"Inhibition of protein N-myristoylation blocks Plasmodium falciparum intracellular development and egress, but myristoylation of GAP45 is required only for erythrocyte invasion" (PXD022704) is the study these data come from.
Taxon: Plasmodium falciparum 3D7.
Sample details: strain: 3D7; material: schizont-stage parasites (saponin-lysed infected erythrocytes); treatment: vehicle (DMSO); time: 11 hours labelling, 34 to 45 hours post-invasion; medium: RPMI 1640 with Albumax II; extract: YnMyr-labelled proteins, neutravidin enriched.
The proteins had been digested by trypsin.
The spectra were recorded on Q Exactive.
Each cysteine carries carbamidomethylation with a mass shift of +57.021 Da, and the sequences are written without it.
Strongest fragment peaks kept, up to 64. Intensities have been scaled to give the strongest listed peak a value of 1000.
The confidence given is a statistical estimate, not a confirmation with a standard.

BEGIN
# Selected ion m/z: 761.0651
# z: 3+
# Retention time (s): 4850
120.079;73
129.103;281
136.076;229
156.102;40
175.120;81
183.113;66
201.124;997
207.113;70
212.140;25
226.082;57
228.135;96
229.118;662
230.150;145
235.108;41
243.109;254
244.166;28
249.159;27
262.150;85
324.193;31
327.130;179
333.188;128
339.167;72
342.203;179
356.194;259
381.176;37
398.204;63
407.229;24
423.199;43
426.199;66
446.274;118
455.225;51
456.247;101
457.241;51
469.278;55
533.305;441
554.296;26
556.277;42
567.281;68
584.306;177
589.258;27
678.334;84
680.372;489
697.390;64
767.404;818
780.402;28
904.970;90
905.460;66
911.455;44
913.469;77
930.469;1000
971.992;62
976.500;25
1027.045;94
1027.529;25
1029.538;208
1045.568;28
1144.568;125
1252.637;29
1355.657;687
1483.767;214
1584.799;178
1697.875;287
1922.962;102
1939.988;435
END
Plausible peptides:
1. DILNQITKPNDVYSFSLASR: confident
PTMs: none
Elemental formula: C101H161N27O33
Precursor error: -0.7 ppm
Cleavages seen: 17 of 19
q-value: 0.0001
Source protein: Ovalbumin (SERPINB14, P01012)
Position in protein: 86-105
Organism: Gallus gallus
Observed mass: 2280.173 Da
Order not fixed by the main ion series: D1-I2, P9-N10
Assignments: y(8) at 930.469, a(2) at 201.124, y(7) at 767.404, y(12) at 1355.657, b(2) at 229.118, y(6) at 680.372, y(5) at 533.305, y(17) at 1939.988, y(15) at 1697.875, int. LNQ at 356.194, int. NQ at 243.109, Y immonium at 136.076, y(13) at 1483.767, y(9) at 1029.538, b(3) at 342.203, int. PND at 327.130, y(14) at 1584.799, b(5) at 584.306, int. TK at 230.150, y(3) at 333.188, y(10) at 1144.568, y(4) at 446.274, y(17)-NH3 at 1922.962, b(4) at 456.247, int. LN at 228.135, y(18)²⁺ at 1027.045, y(16)-NH3²⁺ at 904.970, y(2) at 262.150, y(12)²⁺ at 678.334, y(1) at 175.120, y(16)²⁺ at 913.469, F immonium at 120.079, int. SF-CO at 207.113, b(5)-NH3 at 567.281, int. PNDV at 426.199, b(6) at 697.390, int. ILNQ at 469.278, int. NQIT at 457.241, int. KPND at 455.225, int. SF at 235.108, b(3)-H2O at 324.193, b(11) at 1252.637, int. PNDVY at 589.258, int. TK-H2O at 212.140